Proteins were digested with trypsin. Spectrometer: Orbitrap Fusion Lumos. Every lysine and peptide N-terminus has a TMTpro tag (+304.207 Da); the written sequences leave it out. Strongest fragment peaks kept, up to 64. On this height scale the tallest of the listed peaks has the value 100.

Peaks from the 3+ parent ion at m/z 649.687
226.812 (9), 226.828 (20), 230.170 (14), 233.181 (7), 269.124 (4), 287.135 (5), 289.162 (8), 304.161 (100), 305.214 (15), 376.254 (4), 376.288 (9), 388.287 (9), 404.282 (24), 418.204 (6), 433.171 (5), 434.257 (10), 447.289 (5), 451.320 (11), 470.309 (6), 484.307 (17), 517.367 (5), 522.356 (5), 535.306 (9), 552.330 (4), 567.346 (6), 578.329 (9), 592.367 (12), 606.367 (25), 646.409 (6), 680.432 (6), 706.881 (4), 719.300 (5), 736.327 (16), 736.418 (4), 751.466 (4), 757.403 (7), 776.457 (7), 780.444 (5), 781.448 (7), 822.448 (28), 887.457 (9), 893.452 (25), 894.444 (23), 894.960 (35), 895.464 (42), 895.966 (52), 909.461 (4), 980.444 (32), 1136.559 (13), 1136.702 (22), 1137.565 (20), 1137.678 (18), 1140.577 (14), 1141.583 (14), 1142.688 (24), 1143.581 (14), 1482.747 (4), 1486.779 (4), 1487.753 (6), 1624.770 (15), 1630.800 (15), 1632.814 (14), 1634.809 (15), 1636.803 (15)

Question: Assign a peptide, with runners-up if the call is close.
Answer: ETKPFPYGDER
ID confidence: confident

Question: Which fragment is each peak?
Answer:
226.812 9 unassigned
226.828 20 unassigned
230.170 14 unassigned
233.181 7 unassigned
269.124 4 unassigned
287.135 5 y_2-NH3
289.162 8 unassigned
304.161 100 y_2
305.214 15 cleaved tag
376.254 4 unassigned
376.288 9 unassigned
388.287 9 unassigned
404.282 24 unassigned
418.204 6 unassigned
433.171 5 internal-PYGD
434.257 10 b_1
447.289 5 unassigned
451.320 11 unassigned
470.309 6 unassigned
484.307 17 b_3++
517.367 5 unassigned
522.356 5 unassigned
535.306 9 b_2
552.330 4 unassigned
567.346 6 unassigned
578.329 9 unassigned
592.367 12 unassigned
606.367 25 b_5++
646.409 6 unassigned
680.432 6 unassigned
706.881 4 y_9++
719.300 5 y_6-NH3
736.327 16 y_6
736.418 4 b_7++
751.466 4 unassigned
757.403 7 y_10++
776.457 7 unassigned
780.444 5 unassigned
781.448 7 unassigned
822.448 28 b_9++
887.457 9 unassigned
893.452 25 unassigned
894.444 23 unassigned
894.960 35 unassigned
895.464 42 unassigned
895.966 52 unassigned
909.461 4 unassigned
980.444 32 y_8
1136.559 13 unassigned
1136.702 22 unassigned
1137.565 20 unassigned
1137.678 18 unassigned
1140.577 14 unassigned
1141.583 14 unassigned
1142.688 24 unassigned
1143.581 14 unassigned
1482.747 4 unassigned
1486.779 4 unassigned
1487.753 6 unassigned
1624.770 15 unassigned
1630.800 15 unassigned
1632.814 14 unassigned
1634.809 15 unassigned
1636.803 15 unassigned
Probable second peptide in the scan: VYLAEEGGR [z=2] - y_3 at 289.162; y_4 at 418.204; b_2 at 567.346; b_3 at 680.432; b_4 at 751.466